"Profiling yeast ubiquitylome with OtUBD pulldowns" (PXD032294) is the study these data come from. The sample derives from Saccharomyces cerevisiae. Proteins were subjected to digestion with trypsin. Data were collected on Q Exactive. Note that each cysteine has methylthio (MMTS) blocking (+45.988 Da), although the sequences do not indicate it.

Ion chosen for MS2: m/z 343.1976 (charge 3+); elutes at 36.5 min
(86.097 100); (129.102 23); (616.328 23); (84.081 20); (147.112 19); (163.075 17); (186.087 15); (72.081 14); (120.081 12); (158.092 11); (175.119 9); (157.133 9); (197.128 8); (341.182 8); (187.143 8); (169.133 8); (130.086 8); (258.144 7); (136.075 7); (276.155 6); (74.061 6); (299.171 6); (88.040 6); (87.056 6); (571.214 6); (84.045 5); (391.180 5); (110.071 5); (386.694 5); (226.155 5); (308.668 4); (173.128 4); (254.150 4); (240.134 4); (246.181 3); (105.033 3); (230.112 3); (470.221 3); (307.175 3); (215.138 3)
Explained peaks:
147.112,y1+
74.061,y1++
276.155,y2+
391.180,y3+
616.328,y5+
308.668,y5++
299.171,b3+
129.102,y1-H2O+
130.086,y1-NH3+
258.144,y2-H2O+
158.092,NA-CO internal
186.087,NA internal
226.155,PK internal
341.182,PKD internal
470.221,PKDE internal
84.045,imm E-H2O
84.081,imm K-NH3
86.097,imm L/I
87.056,imm N
88.040,imm D
Top candidate: INAIPKDEK
Match probability: 99%
Modifications: none | Monoisotopic mass: 1026.5710 Da | Error: +0.0 ppm | Explained intensity: 68% | Backbone bonds with an ion: 5 of 8 | Precursor neutral mass: 1026.571 Da | Stretches of unproven order: I1-A3, P5-K6